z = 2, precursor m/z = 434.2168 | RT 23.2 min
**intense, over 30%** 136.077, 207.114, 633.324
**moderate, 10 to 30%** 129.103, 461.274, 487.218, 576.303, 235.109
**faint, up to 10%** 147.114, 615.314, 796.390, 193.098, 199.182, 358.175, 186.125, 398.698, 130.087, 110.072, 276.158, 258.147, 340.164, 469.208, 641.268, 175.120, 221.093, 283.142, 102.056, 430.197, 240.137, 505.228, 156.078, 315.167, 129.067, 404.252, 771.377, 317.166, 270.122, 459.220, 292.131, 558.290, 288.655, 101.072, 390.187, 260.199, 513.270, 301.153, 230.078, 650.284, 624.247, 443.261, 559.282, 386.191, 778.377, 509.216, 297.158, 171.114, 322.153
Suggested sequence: AYGDGKEK [near certain]
Modifications: none | Elemental formula: C37H58N10O14 | Precursor mass error: +6.5 ppm | Explained intensity: 86% | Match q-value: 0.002 | Neutral mass: 866.419 Da | Cleavage: one end was not made by the enzyme | Order taken from the database: none
Fragment assignments: Imm-E 102.056; y(1)-H2O 129.103; y(1)-NH3 130.087; Imm-Y 136.077; y(1) 147.114; internal GK 186.125; internal YG-CO 193.098; a(2) 207.114; internal YG 221.093; internal GDG 230.078; b(2) 235.109; y(2)-H2O 258.147; y(2) 276.158; y(5)++ 288.655; b(3) 292.131; internal GKE-H2O 297.158; internal DGK 301.153; internal GKE 315.167; y(6)++ 317.166; internal GDGK 358.175; y(7)-NH3++ 390.187; y(7)++ 398.698; y(3) 404.252; internal DGKE 430.197; y(4)-H2O 443.261; y(4) 461.274; y(5)-H2O 558.290; y(5) 576.303; y(6)-H2O 615.314; y(6) 633.324; y(7)-H2O 778.377; y(7) 796.390

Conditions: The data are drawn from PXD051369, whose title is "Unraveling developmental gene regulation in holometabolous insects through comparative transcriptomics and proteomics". This one is from Bombyx mori. Sample details: material: whole animal; time: egg, freshly laid (white); stage: egg. Digestion of the proteins employed trypsin. MS/MS on Orbitrap Exploris 480, fragmentation by HCD.